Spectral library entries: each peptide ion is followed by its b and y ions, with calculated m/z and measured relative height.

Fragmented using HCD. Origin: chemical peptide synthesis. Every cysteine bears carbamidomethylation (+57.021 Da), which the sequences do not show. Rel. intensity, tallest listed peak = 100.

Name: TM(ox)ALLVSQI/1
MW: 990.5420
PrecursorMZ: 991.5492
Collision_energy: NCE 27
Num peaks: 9
249.090 19 b2
320.127 40 b3
347.193 14 y3
433.212 100 b4
546.296 99 b5
559.345 13 y5
645.364 85 b6
732.396 30 b7
860.455 33 b8

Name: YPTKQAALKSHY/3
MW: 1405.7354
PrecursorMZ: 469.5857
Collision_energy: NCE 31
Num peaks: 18
182.081 14 y1
261.123 7 b2
319.140 10 y2
324.179 4 y5^2
406.172 14 y3
437.245 4 b8^2
459.246 7 y8^2
523.293 22 y9^2
534.267 16 y4
573.817 49 y10^2
613.338 21 b11^2
622.343 100 y11^2
647.351 14 y5
689.362 5 b6
718.388 10 y6
760.399 4 b7
789.425 14 y7
917.484 10 y8

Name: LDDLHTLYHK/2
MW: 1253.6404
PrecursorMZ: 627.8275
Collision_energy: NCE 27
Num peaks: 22
147.113 44 y1
229.118 18 b2
284.172 47 y2
344.145 91 b3
399.716 33 y6^2
447.235 36 y3
456.259 42 y7^2
457.229 11 b4
513.772 100 y8^2
554.775 40 b9^2
560.319 25 y4
571.285 64 y9^2
594.288 45 b5
661.367 82 y5
695.336 25 b6
798.426 89 y6
808.420 27 b7
911.510 13 y7
971.483 51 b8
1026.537 20 y8
1108.542 35 b9
1141.564 7 y9

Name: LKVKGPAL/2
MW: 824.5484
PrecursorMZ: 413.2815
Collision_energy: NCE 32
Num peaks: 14
132.102 41 y1
203.139 8 y2
242.186 16 b2
300.192 23 y3
341.255 8 b3
347.734 6 b7^2
356.739 31 y7^2
357.213 41 y4
469.350 2 b4
485.308 40 y5
526.371 5 b5
584.377 100 y6
694.461 11 b7
712.472 36 y7

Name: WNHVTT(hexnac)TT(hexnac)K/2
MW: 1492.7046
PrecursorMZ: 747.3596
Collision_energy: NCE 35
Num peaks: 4
438.188 100 b3
451.240 14 y2
537.257 45 b4
638.305 14 b5

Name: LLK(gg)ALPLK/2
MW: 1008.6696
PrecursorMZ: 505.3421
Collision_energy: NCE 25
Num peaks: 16
147.113 19 y1
227.175 31 b2
260.197 4 y2
357.250 77 y3
375.747 4 b6^2
392.258 38 y6^2
448.800 45 y7^2
469.313 35 b3
470.334 22 y4
540.350 14 b4
541.371 55 y5
653.434 43 b5
750.487 4 b6
783.509 100 y6
863.571 15 b7
896.593 14 y7

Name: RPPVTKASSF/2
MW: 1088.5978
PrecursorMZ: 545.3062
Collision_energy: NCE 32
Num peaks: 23
166.086 63 y1
253.118 100 y2
254.161 14 b2
276.169 1 b5^2
340.150 22 y3
340.216 6 b6^2
351.214 2 b3
375.735 59 b7^2
411.187 6 y4
418.729 3 y8^2
419.251 84 b8^2
450.282 60 b4
462.767 64 b9^2
467.256 20 y9^2
539.282 17 y5
551.330 88 b5
640.330 13 y6
679.425 89 b6
750.462 91 b7
836.451 7 y8
837.494 45 b8
924.526 8 b9
933.504 47 y9

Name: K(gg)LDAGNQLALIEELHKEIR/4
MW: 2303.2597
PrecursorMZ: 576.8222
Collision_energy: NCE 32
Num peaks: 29
175.119 13 y1
228.138 7 y5^3
288.203 9 y2
300.161 3 b5^2
341.703 5 y5^2
356.229 11 b2
357.182 20 b6^2
398.245 4 y6^2
417.246 9 y3
421.212 15 b7^2
462.767 5 y7^2
471.256 7 b3
477.754 4 b8^2
527.288 23 y8^2
542.293 12 b4
545.341 15 y4
583.830 48 y9^2
599.315 19 b5
640.372 58 y10^2
675.891 100 y11^2
682.399 23 y5
713.358 13 b6
732.433 20 y12^2
795.484 10 y6
796.462 7 y13^2
841.416 34 b7
924.526 16 y7
1053.569 20 y8
1166.653 5 y9

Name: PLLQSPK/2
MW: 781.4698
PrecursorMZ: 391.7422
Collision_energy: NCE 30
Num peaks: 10
147.113 18 y1
211.144 37 b2
244.166 50 y2
324.228 6 b3
331.198 42 y3
452.287 5 b4
459.256 15 y4
539.319 6 b5
572.340 100 y5
685.424 97 y6

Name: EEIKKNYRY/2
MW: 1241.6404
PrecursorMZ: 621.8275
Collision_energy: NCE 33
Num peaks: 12
259.092 51 b2
338.182 5 y2
436.243 33 y6^2
492.785 33 y7^2
501.246 12 y3
531.291 34 b8^2
557.306 9 y8^2
615.289 51 y4
628.366 2 b5
743.383 100 y5
871.478 62 y6
984.562 21 y7

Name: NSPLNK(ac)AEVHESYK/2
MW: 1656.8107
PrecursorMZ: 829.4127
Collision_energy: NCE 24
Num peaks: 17
202.082 4 b2
310.176 1 y2
397.208 5 y3
412.219 1 b4
526.251 5 y4
623.807 2 y10^2
663.310 6 y5
696.367 4 b6
728.875 100 y12^2
762.378 4 y6
772.391 11 y13^2
891.421 4 y7
962.458 12 y8
1132.563 8 y9
1246.606 9 y10
1261.617 1 b11
1456.743 4 y12

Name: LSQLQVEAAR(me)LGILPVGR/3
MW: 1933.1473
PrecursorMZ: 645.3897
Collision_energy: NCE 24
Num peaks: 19
201.123 11 b2
329.182 16 b3
428.262 7 y4
442.266 21 b4
497.830 4 y9^2
533.348 9 y10^2
541.346 3 y5
555.817 4 b10^2
568.867 19 y11^2
570.325 9 b5
633.388 61 y12^2
640.870 3 b12^2
669.393 6 b6
682.922 68 y13^2
711.451 3 y7
746.952 100 y14^2
803.494 79 y15^2
867.523 25 y16^2
911.039 20 y17^2